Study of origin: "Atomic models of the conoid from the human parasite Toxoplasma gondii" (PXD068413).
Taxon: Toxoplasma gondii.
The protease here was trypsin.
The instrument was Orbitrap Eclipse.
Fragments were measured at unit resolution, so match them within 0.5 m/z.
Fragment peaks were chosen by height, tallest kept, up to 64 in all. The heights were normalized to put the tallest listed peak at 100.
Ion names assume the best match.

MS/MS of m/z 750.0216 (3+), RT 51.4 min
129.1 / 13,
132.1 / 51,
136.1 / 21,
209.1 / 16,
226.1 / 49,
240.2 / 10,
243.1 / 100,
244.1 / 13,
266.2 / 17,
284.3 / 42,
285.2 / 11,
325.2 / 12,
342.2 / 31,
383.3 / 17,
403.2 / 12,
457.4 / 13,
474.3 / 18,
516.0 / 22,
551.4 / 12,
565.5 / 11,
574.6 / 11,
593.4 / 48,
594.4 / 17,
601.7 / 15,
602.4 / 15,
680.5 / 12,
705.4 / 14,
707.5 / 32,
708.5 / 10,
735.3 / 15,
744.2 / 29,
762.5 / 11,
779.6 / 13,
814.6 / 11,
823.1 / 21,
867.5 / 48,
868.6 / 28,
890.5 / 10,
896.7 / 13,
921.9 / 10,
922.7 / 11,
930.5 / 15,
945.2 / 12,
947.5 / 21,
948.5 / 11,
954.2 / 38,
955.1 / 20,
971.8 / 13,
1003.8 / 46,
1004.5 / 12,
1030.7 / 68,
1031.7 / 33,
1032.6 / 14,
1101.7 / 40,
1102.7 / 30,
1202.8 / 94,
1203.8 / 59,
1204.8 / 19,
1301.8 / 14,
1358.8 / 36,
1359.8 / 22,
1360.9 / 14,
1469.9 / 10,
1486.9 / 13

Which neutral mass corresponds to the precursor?
2247.043 Da. Working: subtract the proton mass 1.00728 from the m/z, then multiply by 3.

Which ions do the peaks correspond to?
284.3 is y2; 383.3 is y3; 593.4 is y5; 707.5 is y6; 867.5 is y7; 1030.7 is y8; 516.0 is y8(2+); 1101.7 is y9; 551.4 is y9(2+); 1202.8 is y10; 1301.8 is y11; 1358.8 is y12; 1486.9 is y13; 779.6 is y14(2+); 823.1 is y15(2+); 896.7 is y16(2+); 954.2 is y17(2+); 1003.8 is y18(2+); 243.1 is b2; 342.2 is b3; 457.4 is b4; 890.5 is b8; 947.5 is b9; 474.3 is b9(2+); 574.6 is b11(2+); 129.1 is y1-H2O; 266.2 is y2-H2O; 945.2 is y17-H2O(2+); 325.2 is b3-NH3; 565.5 is b11-H2O(2+); 762.5 is b7 or b14-H2O(2+); 136.1 is imm Y; 594.4 is y5 M+1; 708.5 is y6 M+1; 868.6 is y7 M+1; 948.5 is b9 M+1; 1031.7 is y8 M+1; 1102.7 is y9 M+1; 1203.8 is y10 M+1; 1359.8 is y12 M+1

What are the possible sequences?
NQVDM[+15.9949]SAQGVTAYC[+57.0215]NPLVHK
Probability correct: 99%

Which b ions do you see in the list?
b2, b3, b4, b8, b9 and b11.

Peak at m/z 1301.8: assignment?
The ion observed at m/z 1301.8 is y11. It represents the last 11 residues (VTAYCNPLVHK), charge 1+.

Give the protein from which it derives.
Uncharacterized protein (TGME49_212270, S8ETY6), residues 323 to 342.

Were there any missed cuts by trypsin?
No.